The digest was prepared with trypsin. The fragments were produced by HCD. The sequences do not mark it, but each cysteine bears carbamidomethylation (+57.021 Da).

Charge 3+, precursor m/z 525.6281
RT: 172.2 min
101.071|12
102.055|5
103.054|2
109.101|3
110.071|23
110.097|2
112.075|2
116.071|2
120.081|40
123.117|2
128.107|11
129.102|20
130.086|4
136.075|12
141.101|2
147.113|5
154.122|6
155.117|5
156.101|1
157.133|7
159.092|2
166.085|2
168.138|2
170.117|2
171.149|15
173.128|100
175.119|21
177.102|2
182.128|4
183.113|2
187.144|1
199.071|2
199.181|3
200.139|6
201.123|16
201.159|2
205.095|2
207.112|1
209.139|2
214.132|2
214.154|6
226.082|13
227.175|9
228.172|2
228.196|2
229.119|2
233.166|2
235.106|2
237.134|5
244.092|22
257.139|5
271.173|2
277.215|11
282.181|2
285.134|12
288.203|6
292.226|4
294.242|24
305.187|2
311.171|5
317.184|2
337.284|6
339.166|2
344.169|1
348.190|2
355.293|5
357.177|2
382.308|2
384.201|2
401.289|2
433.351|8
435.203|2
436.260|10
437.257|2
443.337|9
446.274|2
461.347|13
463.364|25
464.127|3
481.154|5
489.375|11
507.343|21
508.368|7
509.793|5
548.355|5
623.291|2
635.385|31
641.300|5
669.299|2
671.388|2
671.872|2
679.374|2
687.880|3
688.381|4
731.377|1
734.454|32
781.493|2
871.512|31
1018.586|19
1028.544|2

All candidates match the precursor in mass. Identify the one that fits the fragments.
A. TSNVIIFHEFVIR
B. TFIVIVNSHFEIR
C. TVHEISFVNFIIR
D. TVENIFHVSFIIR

D, i.e. TVENIFHVSFIIR. The b and y ions that match come to 2 for A, 2 for B, 6 for C and 12 for D.

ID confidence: 99%
Peak labels:
102.055 immonium E
110.071 immonium H
120.081 immonium F
173.128 a2
175.119 y1
183.113 b2-H2O
199.181 internal-II-CO
201.123 b2
207.112 internal-SF-CO
209.139 internal-HV-CO
226.082 internal-EN-H2O
227.175 internal-II
229.119 internal-VE
235.106 internal-SF
237.134 internal-HV
244.092 internal-EN
257.139 internal-FH-CO
271.173 y2-NH3
285.134 internal-FH
288.203 y2
339.166 internal-ENI-H2O
348.190 internal-SFI
357.177 internal-ENI
384.201 internal-FHV
401.289 y3
436.260 y7(2+)
509.793 y8(2+)
548.355 y4
635.385 y5
687.880 y11(2+)
688.381 y11(2+) M+1
734.454 y6
871.512 y7
1018.586 y8